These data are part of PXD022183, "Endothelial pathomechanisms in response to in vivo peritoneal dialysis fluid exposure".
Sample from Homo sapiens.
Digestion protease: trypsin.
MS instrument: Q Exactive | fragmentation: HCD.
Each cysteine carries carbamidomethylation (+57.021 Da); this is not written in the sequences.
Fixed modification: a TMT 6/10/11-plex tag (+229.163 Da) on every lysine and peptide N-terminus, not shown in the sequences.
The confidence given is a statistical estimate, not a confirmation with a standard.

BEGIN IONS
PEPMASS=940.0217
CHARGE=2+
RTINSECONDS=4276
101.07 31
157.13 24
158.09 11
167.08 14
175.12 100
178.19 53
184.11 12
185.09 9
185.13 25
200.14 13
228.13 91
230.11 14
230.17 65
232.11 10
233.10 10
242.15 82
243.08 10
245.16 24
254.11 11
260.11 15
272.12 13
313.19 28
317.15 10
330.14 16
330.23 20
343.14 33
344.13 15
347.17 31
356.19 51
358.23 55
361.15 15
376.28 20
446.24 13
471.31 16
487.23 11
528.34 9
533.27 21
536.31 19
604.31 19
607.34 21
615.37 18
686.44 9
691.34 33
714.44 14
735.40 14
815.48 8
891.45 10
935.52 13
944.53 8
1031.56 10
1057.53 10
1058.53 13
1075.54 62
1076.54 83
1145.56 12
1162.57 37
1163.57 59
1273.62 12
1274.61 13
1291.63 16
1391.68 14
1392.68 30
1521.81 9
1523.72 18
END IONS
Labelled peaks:
immonium Q	101.07
tag ion	230.17
a1	330.23
b1	358.23
y1	376.28
b2	471.31
b3	528.34
y2	536.31
y3	607.34
b4	615.37
a5	686.44
b5	714.44
y4	735.40
b6	815.48
y6	935.52
b7	944.53
b8	1031.56
y12	1521.81
Likeliest peptide: QIGSVTESLQACK
Probability: 0.70
Competing matches: QIGSVTESIQACK, probability 0.30
Leucine and isoleucine cannot be told apart here.